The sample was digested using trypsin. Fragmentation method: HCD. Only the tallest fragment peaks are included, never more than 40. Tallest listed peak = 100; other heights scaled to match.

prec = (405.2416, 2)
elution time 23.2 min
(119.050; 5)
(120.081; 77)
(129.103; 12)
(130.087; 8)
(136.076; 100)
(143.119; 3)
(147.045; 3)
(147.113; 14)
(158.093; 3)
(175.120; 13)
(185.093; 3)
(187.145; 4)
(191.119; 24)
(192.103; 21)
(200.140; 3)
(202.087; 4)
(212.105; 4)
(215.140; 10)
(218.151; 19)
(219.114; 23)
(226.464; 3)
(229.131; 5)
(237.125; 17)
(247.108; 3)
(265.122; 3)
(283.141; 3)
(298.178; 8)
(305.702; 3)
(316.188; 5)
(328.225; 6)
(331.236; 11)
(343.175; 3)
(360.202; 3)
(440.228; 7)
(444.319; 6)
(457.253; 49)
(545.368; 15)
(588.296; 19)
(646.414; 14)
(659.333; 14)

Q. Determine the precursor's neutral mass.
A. The calculation (m/z − 1.00728) × 2 returns 808.469 Da.

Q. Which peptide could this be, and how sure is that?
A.
1. YTTLLAK [0.99]

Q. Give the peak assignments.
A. 147.113 = y_1; 218.151 = y_2; 331.236 = y_3; 444.319 = y_4; 545.368 = y_5; 646.414 = y_6; 265.122 = b_2; 129.103 = y_1-H2O; 130.087 = y_1-NH3; 200.140 = y_2-H2O; 247.108 = b_2-H2O; 237.125 = a_2; 298.178 = int. TTL-H2O; 316.188 = int. TTL; 328.225 = int. TLL; 136.076 = imm. Y

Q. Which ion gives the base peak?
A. Ion imm. Y is the peak at m/z 136.076: the immonium ion of tyrosine.

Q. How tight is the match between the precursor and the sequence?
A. By calculation the m/z is 405.2420, which means an error of -1.0 ppm.

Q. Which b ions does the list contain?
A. b2.

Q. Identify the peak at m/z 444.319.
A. m/z 444.319 is labelled y_4, which refers to the last 4 residues (LLAK), charge 1+.